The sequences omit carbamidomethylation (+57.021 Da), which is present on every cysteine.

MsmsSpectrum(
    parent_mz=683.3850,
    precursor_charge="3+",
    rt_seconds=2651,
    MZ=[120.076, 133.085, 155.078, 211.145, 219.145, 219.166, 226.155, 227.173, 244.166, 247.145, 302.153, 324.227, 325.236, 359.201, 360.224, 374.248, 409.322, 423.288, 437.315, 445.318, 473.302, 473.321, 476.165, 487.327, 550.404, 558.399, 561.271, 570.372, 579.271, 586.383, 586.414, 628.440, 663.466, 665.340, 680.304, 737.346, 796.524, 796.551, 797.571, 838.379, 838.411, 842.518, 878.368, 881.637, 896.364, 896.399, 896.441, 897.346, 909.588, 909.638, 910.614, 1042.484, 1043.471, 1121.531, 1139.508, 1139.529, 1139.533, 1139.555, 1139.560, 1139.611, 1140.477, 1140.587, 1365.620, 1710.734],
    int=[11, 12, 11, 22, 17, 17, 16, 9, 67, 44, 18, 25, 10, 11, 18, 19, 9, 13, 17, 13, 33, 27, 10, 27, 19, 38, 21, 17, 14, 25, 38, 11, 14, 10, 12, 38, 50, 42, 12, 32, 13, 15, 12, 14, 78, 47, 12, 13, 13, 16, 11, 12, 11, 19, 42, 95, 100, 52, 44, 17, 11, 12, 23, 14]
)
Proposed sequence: VFILLPLIPGFTGTYGDPK
Est. probability: 99%
Modified residues: none
Monoisotopic mass: 2047.1394 Da
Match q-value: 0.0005
Order taken from the database: V1-F2, P6-L7, G10-F11, Y15-G16, P18-K19
Labelled peaks: 244.166 (y2), 359.201 (y3), 579.271 (y5), 680.304 (y6), 737.346 (y7), 838.379 (y8), 1042.484 (y10), 1139.533 (y11), 247.145 (b2), 360.224 (b3), 473.321 (b4), 586.383 (b5), 796.524 (b7), 909.638 (b8), 226.155 (y2-H2O), 561.271 (y5-H2O), 1121.531 (y11-H2O), 219.145 (a2), 445.318 (a4), 558.399 (a5), 302.153 (int(PGF)), 324.227 (int(LLP)), 374.248 (int(FIL)), 437.315 (int(ILLP)), 487.327 (int(FILL)), 325.236 (int(LLP) 13C), 1043.471 (y10 13C)

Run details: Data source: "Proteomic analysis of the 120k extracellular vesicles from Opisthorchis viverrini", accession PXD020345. Biological source: Opisthorchis viverrini. Recorded for this sample: material: 120k extracellular vesicles from adult worm excretory/secretory products; medium: RPMI 1640 with 1% glucose; extract: intravesicular cargo proteins (sonication release); fraction: gel slice 3. Cleavage enzyme: trypsin. Tandem mass spectra were obtained on TripleTOF 6600.